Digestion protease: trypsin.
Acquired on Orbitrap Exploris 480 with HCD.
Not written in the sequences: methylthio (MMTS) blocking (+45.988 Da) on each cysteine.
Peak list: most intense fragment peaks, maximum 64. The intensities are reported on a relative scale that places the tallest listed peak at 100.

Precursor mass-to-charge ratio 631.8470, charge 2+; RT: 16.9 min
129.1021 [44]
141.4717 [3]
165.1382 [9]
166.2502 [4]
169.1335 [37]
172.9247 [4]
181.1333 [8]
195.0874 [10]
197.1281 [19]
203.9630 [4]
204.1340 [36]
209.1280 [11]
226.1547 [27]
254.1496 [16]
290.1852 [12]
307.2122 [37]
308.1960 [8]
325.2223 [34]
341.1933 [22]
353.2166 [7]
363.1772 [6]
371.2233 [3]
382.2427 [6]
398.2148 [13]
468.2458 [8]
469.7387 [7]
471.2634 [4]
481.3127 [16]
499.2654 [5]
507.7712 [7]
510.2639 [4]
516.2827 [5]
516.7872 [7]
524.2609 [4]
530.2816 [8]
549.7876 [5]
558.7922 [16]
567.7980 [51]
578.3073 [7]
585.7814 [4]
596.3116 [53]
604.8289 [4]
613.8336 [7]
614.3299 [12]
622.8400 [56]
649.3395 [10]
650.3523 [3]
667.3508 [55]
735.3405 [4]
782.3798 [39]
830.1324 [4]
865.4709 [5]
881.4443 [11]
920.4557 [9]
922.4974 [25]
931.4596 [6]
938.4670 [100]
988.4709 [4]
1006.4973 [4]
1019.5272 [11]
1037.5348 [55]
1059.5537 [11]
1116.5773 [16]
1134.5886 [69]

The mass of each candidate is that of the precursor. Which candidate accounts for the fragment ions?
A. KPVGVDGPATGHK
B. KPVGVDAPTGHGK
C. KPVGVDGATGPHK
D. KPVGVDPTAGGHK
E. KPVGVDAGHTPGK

The answer is B, KPVGVDAPTGHGK.

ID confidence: very high, 99%
Peak labels: 129.1021 = y_1-H2O+, 169.1335 = internal PV-CO, 195.0874 = internal GH, 197.1281 = internal PV, 204.1340 = y_2+, 209.1280 = b_2-NH3+, 226.1547 = b_2+, 254.1496 = internal PVG, 307.2122 = b_3-H2O+, 308.1960 = b_3-NH3+, 325.2223 = b_3+, 341.1933 = y_3+, 353.2166 = internal PVGV, 382.2427 = b_4+, 398.2148 = y_4+, 468.2458 = internal PVGVD, 469.7387 = y_10++, 481.3127 = b_5+, 499.2654 = y_5+, 510.2639 = y_11-H2O++, 530.2816 = b_11++, 549.7876 = b_12-H2O++, 558.7922 = b_12++, 567.7980 = y_12++, 578.3073 = y_6-H2O+, 596.3116 = y_6+, 622.8400 = precursor-H2O++, 649.3395 = y_7-H2O+, 650.3523 = b_7-NH3+, 667.3508 = y_7+, 782.3798 = y_8+, 865.4709 = b_9+, 881.4443 = y_9+, 920.4557 = y_10-H2O+, 922.4974 = b_10+, 938.4670 = y_10+, 1019.5272 = y_11-H2O+, 1037.5348 = y_11+, 1059.5537 = b_11+, 1116.5773 = b_12+, 1134.5886 = y_12+